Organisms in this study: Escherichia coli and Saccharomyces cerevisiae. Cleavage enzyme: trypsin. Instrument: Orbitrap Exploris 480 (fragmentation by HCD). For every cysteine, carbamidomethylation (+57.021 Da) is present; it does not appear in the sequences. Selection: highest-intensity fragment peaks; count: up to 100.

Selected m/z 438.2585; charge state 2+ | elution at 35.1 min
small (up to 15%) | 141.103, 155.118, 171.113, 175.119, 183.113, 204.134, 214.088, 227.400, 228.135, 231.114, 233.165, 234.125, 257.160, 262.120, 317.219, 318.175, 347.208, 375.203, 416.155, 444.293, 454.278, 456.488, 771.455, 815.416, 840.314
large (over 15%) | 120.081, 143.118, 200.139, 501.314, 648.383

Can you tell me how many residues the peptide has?
8 residues.

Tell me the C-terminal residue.
Residue: arginine (R).

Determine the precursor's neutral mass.
874.502 Da [(m/z − 1.00728) × 2].

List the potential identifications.
NIFGGIVR [fairly confident, 95%]

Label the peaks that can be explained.
mz,ion
120.081,imm(F)
143.118,int. GI-CO
171.113,int. GI
175.119,y1
200.139,a2
228.135,b2
257.160,y2-NH3
262.120,int. FGG
347.208,a3
375.203,b3
444.293,y4
501.314,y5
648.383,y6

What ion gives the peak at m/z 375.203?
Identity of m/z 375.203: b3 - the first 3 residues (NIF), charge 1+.

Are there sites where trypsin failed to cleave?
None present.

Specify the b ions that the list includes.
b2 and b3.